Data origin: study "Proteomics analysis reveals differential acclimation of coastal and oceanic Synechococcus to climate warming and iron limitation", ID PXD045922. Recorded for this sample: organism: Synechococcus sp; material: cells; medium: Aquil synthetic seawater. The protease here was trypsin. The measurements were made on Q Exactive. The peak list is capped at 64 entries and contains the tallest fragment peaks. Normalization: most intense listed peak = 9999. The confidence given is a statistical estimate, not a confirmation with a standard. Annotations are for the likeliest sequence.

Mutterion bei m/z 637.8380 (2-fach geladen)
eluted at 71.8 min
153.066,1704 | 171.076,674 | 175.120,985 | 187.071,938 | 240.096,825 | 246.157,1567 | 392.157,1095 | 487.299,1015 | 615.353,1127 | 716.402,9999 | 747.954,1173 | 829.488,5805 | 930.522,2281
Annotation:
m/z 175.120: y1 +R
m/z 246.157: y2 +A
m/z 487.299: y4 +QL
m/z 615.353: y5 +Q
m/z 716.402: y6 +T
m/z 829.488: y7 +I
m/z 930.522: y8 +T
m/z 187.071: b2 +EG
m/z 240.096: b3-H2O
Suggested sequence: EGASTITQQLAR
P(correct): 99%
Precursor error: -0.9 ppm
Share of listed intensity explained: 84%
Measured neutral mass: 1273.661 Da
Residues the ladder does not order: E1-G2, A3-S4, Q9-L10